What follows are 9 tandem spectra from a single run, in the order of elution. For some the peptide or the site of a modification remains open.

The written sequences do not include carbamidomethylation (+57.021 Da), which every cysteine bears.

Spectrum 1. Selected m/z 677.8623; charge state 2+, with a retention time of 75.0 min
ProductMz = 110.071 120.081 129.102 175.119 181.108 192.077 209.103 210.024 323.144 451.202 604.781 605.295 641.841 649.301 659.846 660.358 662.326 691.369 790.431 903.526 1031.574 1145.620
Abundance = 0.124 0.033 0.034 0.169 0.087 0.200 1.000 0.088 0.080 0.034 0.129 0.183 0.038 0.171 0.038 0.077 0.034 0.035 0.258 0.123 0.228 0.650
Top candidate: AHNGAIVNLTSTR with an M+1 precursor
Match probability: 0.99
Explained peaks:
- 175.119: y1+
- 691.369: y6+
- 790.431: y7+
- 903.526: y8+
- 1031.574: y10+
- 1145.620: y11+
- 641.841: y12++
- 209.103: b2+
- 323.144: b3+
- 451.202: b5+
- 181.108: a2+
- 110.071: imm. H

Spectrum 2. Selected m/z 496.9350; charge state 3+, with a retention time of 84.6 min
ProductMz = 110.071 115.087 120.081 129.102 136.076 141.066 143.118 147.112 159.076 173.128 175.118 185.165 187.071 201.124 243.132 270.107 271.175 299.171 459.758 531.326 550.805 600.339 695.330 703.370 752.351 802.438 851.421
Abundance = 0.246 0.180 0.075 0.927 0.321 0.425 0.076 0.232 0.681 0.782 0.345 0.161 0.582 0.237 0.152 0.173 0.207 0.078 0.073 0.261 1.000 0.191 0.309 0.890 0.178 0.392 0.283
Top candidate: GETVGAGLVGDERVK with an M+2 precursor
Match probability: 0.99
Explained peaks:
- 147.112: y1+
- 531.326: y4+
- 703.370: y6+
- 802.438: y7+
- 550.805: y11++
- 600.339: y12++
- 187.071: b2+
- 129.102: y1-H2O+
- 270.107: b3-H2O+
- 159.076: a2+
- 173.128: internal TV-CO
- 201.124: internal TV
- 299.171: internal GAGL

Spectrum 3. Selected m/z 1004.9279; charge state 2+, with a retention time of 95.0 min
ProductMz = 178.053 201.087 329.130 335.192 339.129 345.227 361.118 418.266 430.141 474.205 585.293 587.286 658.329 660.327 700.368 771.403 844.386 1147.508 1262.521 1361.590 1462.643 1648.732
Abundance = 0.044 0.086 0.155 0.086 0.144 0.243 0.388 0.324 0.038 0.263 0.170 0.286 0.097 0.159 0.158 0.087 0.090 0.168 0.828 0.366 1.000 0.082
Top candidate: AECSVTVDSTDQMSYTSK
Match probability: 0.99
Explained peaks:
- 335.192: y3+
- 585.293: y5+
- 844.386: y7+
- 1262.521: y11+
- 1361.590: y12+
- 1462.643: y13+
- 1648.732: y15+
- 201.087: b2+
- 361.118: b3+
- 430.141: b4-H2O+

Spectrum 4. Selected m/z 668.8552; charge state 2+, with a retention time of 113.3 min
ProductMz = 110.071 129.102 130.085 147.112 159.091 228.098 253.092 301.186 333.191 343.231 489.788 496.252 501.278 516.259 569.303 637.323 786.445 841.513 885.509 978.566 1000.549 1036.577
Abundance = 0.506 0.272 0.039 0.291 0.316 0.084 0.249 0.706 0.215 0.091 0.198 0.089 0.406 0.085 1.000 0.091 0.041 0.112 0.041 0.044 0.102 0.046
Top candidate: TPHDVTALPAWK with an M+1 precursor
Match probability: 0.99
Explained peaks:
- 147.112: y1+
- 333.191: y2+
- 501.278: y4+
- 786.445: y7+
- 885.509: y8+
- 1000.549: y9+
- 569.303: y10++
- 129.102: y1-H2O+
- 130.085: y1-NH3+
- 253.092: internal HD
- 110.071: imm. H
- 159.091: imm. W

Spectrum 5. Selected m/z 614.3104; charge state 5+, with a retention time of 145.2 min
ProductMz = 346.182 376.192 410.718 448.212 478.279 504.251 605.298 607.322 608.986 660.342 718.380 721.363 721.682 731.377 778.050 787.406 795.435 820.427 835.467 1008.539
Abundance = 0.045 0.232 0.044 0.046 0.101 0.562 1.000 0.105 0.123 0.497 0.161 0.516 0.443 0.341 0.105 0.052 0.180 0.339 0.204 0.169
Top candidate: HGAVLENVVLDANKHADYTDVSLTQNSR with an M+1 precursor
Match probability: 0.45
Other contenders: HGAVLENVVINDAKHADYTDVSLTQNSR with an M+1 precursor (0.45)
Explained peaks (best match):
- 376.192: y3+
- 504.251: y4+
- 605.298: y5+
- 718.380: y6+
- 478.279: b5+
- 607.322: b6+
- 721.363: b7+
- 820.427: b8+
- 410.718: b8++
- 721.682: b20+++
- 787.406: y7-H2O+

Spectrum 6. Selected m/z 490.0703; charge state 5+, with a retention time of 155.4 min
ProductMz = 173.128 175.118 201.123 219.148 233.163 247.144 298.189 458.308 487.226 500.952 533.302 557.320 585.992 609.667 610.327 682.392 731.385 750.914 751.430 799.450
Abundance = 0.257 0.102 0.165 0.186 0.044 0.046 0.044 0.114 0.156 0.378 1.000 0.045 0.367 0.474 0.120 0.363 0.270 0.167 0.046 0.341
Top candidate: QAAFSLASAPHAGRELELHVLAR with an M+2 precursor
Match probability: 0.90
Explained peaks:
- 175.118: y1+
- 458.308: y4+
- 298.189: y5++
- 682.392: y12++
- 750.914: y13++
- 500.952: y13+++
- 799.450: y14++
- 533.302: y14+++
- 585.992: y16+++
- 609.667: y17+++
- 487.226: b5-H2O+
- 173.128: internal SL-CO
- 201.123: internal SL

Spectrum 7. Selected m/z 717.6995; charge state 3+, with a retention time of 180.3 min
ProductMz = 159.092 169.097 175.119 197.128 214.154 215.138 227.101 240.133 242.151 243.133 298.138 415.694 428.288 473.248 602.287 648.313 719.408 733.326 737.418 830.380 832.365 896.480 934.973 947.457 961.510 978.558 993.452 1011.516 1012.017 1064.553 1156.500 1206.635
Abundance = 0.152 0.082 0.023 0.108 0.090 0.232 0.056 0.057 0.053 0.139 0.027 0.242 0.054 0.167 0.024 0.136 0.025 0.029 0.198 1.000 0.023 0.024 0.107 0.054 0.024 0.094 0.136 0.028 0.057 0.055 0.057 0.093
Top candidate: QLP(+15.99)PTLSLQYYPMEPNSR with an M+1 precursor
Match probability: 0.40
Other contenders: QLPP(+15.99)TLSLQYYPMEPNSR with an M+1 precursor (0.40)
Explained peaks (best match):
- 175.119: y1+
- 473.248: y4+
- 602.287: y5+
- 733.326: y6+
- 830.380: y7+
- 415.694: y7++
- 993.452: y8+
- 1156.500: y9+
- 1011.516: y17++
- 242.151: b2+
- 214.154: a2+
- 197.128: internal TL-H2O
- 215.138: internal TL
- 227.101: internal EP
- 1012.017: y17++ iso1

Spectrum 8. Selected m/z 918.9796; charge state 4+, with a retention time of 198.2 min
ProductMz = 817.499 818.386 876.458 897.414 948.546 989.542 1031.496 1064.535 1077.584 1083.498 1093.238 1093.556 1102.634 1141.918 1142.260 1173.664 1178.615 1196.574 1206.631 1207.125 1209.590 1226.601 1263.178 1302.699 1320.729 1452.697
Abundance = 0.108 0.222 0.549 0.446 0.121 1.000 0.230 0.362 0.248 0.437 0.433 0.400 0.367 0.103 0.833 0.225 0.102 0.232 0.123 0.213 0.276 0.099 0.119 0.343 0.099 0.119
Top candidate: no confident match

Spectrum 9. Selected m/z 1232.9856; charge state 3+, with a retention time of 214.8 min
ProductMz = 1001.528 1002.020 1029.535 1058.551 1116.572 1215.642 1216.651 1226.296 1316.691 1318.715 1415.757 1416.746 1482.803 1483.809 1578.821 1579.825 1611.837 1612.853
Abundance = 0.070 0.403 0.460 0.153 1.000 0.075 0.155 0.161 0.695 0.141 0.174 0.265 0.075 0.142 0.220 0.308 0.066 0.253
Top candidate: MVVRQPLELTESTEKFDIYVTVSGGGVSGQAGAIR with an M+2 precursor
Match probability: 0.60
Explained peaks:
- 1029.535: y12+
- 1116.572: y13+
- 1215.642: y14+
- 1316.691: y15+
- 1415.757: y16+
- 1578.821: y17+
- 1226.296: precursor-H2O+++
- 1216.651: y14+ iso1
- 1579.825: y17+ iso1

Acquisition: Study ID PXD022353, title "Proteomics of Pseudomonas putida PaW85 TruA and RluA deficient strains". The analysed material came from Pseudomonas putida KT2440. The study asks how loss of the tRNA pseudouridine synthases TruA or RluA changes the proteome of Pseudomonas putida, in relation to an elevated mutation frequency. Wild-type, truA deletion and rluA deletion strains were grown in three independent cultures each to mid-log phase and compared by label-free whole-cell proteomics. Recorded for this sample: strain: PaW85 (KT2440 isogenic); material: whole cells; genotype: rluA deletion; medium: M9 glucose + casamino acids; time: mid-log phase. Peptides were generated by digestion with trypsin. Data were collected on LTQ Orbitrap XL.